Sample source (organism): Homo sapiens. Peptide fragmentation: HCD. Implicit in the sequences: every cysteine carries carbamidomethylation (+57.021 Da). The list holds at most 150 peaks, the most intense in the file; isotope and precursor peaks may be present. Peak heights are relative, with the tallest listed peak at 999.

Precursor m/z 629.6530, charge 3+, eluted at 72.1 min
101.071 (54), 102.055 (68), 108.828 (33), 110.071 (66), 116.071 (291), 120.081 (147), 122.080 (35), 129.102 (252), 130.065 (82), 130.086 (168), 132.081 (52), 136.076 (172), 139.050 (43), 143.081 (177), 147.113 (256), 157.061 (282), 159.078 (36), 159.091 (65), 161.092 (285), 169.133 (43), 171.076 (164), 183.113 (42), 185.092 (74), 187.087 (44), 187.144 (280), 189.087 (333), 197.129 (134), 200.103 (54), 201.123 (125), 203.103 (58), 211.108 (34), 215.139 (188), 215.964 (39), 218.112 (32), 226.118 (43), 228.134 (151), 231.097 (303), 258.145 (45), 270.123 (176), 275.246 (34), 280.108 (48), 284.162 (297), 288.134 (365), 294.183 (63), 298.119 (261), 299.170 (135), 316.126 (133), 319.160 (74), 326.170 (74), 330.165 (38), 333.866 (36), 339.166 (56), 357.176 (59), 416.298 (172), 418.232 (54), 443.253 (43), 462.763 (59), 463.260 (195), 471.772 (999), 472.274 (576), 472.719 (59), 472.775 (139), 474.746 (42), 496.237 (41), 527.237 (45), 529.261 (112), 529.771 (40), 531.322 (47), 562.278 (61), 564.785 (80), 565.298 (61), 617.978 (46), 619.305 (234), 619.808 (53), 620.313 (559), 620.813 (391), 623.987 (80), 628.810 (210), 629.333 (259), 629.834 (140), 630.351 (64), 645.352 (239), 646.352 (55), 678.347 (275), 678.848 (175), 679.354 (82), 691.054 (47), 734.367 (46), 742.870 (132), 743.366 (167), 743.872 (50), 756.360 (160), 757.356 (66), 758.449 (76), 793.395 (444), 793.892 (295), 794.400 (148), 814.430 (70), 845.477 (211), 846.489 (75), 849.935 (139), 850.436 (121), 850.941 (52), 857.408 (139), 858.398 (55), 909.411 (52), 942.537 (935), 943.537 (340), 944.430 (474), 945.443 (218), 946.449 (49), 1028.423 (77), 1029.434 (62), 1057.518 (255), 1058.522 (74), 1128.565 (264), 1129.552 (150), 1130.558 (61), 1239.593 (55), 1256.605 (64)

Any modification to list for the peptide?
No, nothing to report.

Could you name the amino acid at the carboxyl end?
Lysine, K.

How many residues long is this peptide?
19 residues long.

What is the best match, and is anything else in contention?
  STLTEVQAISTHGGSVGDK (very strong, 99%)

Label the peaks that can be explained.
immonium Q (101.071), immonium E (102.055), immonium H (110.071), y1-H2O (129.102), y1-NH3 (130.086), y1 (147.113), a2 (161.092), b2-H2O (171.076), b2 (189.087), b3-H2O (284.162), internal-VQA (299.170), y3 (319.160), internal-TEV (330.165), internal-EVQ-H2O (339.166), internal-EVQ (357.176), y4 (418.232), y10^2 (472.719), y11^2 (529.261), y6 (562.278), y12^2 (564.785), y7 (619.305), y13-NH3^2 (620.313), y13-NH3^2 M+1 (620.813), precursor-NH3^3 (623.987), y14^2 (678.347), y14^2 M+1 (678.848), y14^2 M+2 (679.354), y15-NH3^2 (734.367), y15^2 (742.870), y15^2 M+1 (743.366), y15^2 M+2 (743.872), y8 (756.360), y8 M+1 (757.356), y16^2 (793.395), y16^2 M+1 (793.892), y16^2 M+2 (794.400), y17^2 (849.935), y17^2 M+1 (850.436), y17^2 M+2 (850.941), y9 (857.408), y10 (944.430), y11 (1057.518), y11 M+1 (1058.522), y12 (1128.565), y13-NH3 (1239.593), y13 (1256.605)

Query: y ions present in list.
y1, y3, y4, y6, y7, y8, y9, y10, y11, y12, y13, y14, y15, y16 and y17.

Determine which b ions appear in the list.
b2.

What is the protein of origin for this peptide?
Asialoglycoprotein receptor 2 (ASGR2, P07307), residues 106 to 124.